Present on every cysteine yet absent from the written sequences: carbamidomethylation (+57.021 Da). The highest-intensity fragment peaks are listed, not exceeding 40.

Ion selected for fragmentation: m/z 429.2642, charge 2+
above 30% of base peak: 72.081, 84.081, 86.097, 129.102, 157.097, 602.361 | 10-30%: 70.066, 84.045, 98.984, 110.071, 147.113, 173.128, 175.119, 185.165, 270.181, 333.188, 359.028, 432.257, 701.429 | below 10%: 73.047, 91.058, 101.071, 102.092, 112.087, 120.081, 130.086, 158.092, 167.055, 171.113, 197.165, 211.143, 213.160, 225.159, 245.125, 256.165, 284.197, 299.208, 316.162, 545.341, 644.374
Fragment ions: y1 at 175.119; y3 at 333.188; y4 at 432.257; y5 at 545.341; y6 at 602.361; y7 at 701.429; b2 at 157.097; b3 at 256.165; y1-NH3 at 158.092; y2-NH3 at 245.125; y3-NH3 at 316.162; a2 at 129.102; internal-GL at 171.113; internal-LV-CO at 185.165; internal-LV at 213.160; internal-VGL at 270.181; internal-LVA at 284.197; immonium V at 72.081; immonium L/I at 86.097; immonium R-NH3 at 112.087
Best match: GVVGLVASR - 0.99
Mods: none
Mass error: +0.9 ppm
Share of listed intensity explained: 68%
Bonds covered: 6 of 8
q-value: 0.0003
Precursor neutral mass: 856.514 Da
Order not shown by the fragments: G1-V2, A7-S8

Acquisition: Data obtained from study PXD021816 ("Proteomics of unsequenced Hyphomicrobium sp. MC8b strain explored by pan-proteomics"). Source species: Hyphomicrobium sp. MC8b. The sample: strain: MC8b; material: cells; medium: mineral minimal medium; time: exponential phase; genome: PRJEB40967. The protein sample was treated with trypsin for digestion. Instrument = Q Exactive HF.